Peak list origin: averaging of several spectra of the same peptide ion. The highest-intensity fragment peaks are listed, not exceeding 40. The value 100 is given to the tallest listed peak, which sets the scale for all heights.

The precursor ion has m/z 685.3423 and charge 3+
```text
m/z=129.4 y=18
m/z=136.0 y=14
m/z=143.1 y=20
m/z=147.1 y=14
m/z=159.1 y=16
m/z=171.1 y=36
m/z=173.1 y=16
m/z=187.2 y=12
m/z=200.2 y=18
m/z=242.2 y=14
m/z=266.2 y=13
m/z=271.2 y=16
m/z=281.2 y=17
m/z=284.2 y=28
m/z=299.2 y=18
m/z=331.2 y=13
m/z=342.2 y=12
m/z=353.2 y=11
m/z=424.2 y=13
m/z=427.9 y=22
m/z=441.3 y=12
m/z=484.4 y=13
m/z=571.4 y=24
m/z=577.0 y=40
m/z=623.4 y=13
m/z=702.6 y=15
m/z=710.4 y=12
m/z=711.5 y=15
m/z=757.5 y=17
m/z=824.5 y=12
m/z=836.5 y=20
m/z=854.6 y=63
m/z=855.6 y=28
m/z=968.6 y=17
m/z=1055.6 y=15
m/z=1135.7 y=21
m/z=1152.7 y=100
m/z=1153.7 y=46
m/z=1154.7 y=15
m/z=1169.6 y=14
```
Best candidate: VAAQAC(+57.02)TSIPSNPWSSIHK - 99%
Theoretical neutral mass: 2053.0051 Da
Share of listed intensity explained: 66%
Bonds covered: 12 of 18
Stretches of unproven order: V1-A2, Q4-A5, C6-I9, S16-I17
Interpreted peaks:
147.1: y1+
159.1: Imm-W
171.1: b2+
242.2: b3+
266.2: y2-H2O+
284.2: y2+
353.2: b4-NH3+
424.2: b5-NH3+
427.9: y7++
441.3: b5+
484.4: y4+
571.4: y5+
577.0: y10++
757.5: y6+
836.5: y7-H2O+
854.6: y7+
855.6: y7+ isotope
968.6: y8+
1055.6: y9+
1152.7: y10+
1153.7: y10+ isotope

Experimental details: Taxon: Zea mays. Acquired with HCD fragmentation. Fragments were measured at unit resolution, so match them within 0.5 m/z.